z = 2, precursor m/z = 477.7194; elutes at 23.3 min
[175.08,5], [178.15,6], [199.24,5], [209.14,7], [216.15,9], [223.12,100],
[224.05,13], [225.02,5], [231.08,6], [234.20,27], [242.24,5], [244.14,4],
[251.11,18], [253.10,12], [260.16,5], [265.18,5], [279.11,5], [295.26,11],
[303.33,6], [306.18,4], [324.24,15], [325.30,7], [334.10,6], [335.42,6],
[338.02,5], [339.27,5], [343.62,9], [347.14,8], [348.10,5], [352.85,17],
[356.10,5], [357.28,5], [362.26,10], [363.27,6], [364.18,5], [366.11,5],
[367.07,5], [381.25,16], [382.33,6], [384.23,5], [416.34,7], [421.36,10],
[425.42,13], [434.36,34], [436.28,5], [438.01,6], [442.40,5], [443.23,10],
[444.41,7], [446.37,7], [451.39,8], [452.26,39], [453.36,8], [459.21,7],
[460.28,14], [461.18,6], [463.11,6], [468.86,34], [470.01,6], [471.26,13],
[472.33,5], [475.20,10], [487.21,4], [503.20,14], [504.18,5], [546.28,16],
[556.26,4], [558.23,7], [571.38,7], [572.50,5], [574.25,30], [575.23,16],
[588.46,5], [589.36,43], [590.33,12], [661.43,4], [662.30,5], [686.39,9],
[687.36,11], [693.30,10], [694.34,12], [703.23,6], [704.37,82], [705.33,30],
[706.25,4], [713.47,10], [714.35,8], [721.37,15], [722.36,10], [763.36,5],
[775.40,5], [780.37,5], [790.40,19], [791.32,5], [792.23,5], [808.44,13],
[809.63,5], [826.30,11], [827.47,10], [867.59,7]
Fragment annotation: y2 +SK (234.20), y3 +F (381.25), y4 +A (452.26), y5 +H (589.36), y5^2 (295.26), y6 +D (704.37), y6^2 (352.85), y7^2 +Y (434.36), b2 +SY (251.11), b3 +D (366.11), b4 +H (503.20), b5 +A (574.25), b6 +F (721.37), b7 +S (808.44), y2-H2O (216.15), y5-H2O (571.38), y6-H2O (686.39), y6-NH3 (687.36), b5-H2O (556.26), b6-H2O (703.23), b7-H2O (790.40), a2 (223.12), a4 (475.20), a5 (546.28), a6 (693.30), parent-H2O^2 (468.86), y4 M+1 (453.36), b4 M+1 (504.18), y5 M+1 (590.33), y6 M+1 (705.33), b7-H2O M+1 (791.32), b7 M+1 (809.63)
Putative IDs: {"SYDHAFSK": "99%"}
Chemical formula: C43H59N11O14
Calculated mass: 953.4243 Da
Residues whose order the peaks leave open: none

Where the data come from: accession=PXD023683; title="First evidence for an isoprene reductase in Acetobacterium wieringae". Recorded for this sample: organism: enrichment culture (Acetobacterium wieringae and Comamonas sp.); material: cells; medium: H2/bicarbonate minimal medium; treatment: no isoprene; time: 10 days. The proteins were cleaved with trypsin. Acquisition: HCD on Orbitrap Fusion Lumos. Fragment masses are of low resolution, good to about 0.5 m/z.